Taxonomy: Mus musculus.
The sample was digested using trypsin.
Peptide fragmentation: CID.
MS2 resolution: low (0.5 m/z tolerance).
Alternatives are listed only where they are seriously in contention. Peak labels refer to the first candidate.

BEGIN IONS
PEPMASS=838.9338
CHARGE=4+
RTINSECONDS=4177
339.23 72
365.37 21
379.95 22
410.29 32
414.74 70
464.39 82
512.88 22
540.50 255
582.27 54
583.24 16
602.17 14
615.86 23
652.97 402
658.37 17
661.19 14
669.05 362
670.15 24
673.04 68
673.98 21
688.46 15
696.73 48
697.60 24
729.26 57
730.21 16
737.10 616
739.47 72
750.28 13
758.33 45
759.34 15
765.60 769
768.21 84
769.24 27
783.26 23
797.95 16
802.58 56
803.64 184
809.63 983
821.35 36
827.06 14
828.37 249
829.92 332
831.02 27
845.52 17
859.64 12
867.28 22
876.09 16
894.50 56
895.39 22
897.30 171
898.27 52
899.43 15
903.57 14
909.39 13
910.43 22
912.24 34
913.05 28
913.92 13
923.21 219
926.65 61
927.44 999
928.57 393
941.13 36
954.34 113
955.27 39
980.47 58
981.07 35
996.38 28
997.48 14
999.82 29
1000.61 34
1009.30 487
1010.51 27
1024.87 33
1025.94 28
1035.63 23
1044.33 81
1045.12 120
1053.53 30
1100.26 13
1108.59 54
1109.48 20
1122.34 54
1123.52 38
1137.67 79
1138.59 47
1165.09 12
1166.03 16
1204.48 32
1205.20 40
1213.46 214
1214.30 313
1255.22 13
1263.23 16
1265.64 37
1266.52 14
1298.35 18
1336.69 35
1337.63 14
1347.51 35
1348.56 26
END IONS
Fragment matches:
- 464.39: b7^2
- 540.50: y8^2
- 652.97: y10^2
- 669.05: b11^2
- 729.26: b5
- 730.21: b5 isotope
- 737.10: y12^2
- 758.33: y5
- 759.34: y5 isotope
- 765.60: y13^2
- 809.63: y22^3
- 828.37: b6
- 829.92: y14^2
- 894.50: y15^2
- 910.43: b7-NH3
- 923.21: y16^2
- 927.44: b7
- 928.57: b7 isotope
- 1009.30: y18^2
- 1044.33: y19^2
- 1108.59: y20^2
- 1213.46: y22^2
- 1265.64: b10
- 1266.52: b10 isotope
- 1336.69: b11
- 1337.63: b11 isotope
Peptide matches:
* (+229.16)-QENGAVVPLQAGDGEEGPAPQPHSPPSTK(+229.16) (confident, 99%)
Molecular formula: C139[13C]8H232N38[15N]2O49
Calculated monoisotopic mass: 3351.7101 Da
Precursor mass error: -1.2 ppm
Cleavages seen: 14 of 28
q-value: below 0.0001
Protein match: Proline-rich transmembrane protein 2 (Prrt2, E9PUL5)
Position in protein: 185-213
Observed mass: 3351.706 Da
Order not fixed by the main ion series: Q1-A5, P8-L9, G12-D13, P18-A19, P20-Q21, P22-S24, P25-K29